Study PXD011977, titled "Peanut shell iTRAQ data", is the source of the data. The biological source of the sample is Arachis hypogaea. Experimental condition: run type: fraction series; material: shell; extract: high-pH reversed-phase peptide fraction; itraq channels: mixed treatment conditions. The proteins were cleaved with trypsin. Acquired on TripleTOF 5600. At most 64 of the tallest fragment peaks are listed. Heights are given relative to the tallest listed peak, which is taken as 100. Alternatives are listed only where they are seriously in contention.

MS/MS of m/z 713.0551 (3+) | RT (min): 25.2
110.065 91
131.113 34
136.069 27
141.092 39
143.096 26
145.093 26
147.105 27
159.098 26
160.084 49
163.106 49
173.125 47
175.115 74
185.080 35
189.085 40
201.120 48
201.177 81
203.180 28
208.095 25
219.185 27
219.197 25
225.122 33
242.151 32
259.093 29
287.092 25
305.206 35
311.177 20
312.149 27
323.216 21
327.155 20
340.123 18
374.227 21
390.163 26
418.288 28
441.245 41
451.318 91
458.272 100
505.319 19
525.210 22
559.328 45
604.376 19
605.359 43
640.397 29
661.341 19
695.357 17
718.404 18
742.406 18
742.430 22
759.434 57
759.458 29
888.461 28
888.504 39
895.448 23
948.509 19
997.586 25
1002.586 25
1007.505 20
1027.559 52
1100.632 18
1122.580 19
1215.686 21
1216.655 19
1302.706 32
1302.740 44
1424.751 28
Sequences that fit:
1. IQSLAGQHSDVLESLTPSVR (0.90)
Modified residues: none | Elemental formula: C91H153N27O32 | Mass error: +12.1 ppm | Matched intensity: 20% | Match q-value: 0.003 | Precursor neutral mass: 2136.143 Da | Residues whose order the peaks leave open: I1-Q2, S3-H8, S9-D10, V11-L12, S14-L15, P17-R20
Fragment ions: y4 at 458.272, y7 at 759.434, y5 at 559.328, y4-NH3 at 441.245, b2-NH3 at 225.122, b2 at 242.151, y12 at 1302.706, y8 at 888.461, b3-H2O at 311.177, y18^2+ at 948.509, y10 at 1100.632, y7-NH3 at 742.406